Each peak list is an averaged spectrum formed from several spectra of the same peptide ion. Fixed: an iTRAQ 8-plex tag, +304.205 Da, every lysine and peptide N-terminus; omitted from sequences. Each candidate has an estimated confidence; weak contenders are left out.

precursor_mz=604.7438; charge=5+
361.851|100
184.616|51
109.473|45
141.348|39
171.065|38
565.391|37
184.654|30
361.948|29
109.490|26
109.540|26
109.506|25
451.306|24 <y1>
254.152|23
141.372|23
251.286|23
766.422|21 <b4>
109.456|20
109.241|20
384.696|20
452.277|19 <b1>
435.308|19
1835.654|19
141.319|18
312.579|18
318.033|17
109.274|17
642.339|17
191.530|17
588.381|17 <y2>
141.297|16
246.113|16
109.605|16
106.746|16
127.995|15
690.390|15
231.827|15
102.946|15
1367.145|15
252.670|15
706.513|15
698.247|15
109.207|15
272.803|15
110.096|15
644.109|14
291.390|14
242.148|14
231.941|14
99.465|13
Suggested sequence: FLSNVPGVYAIGDVIPGPM[Oxidation]LAHK
Probability correct: 60%

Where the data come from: The sample comes from Arabidopsis thaliana. Fragmentation technique: HCD.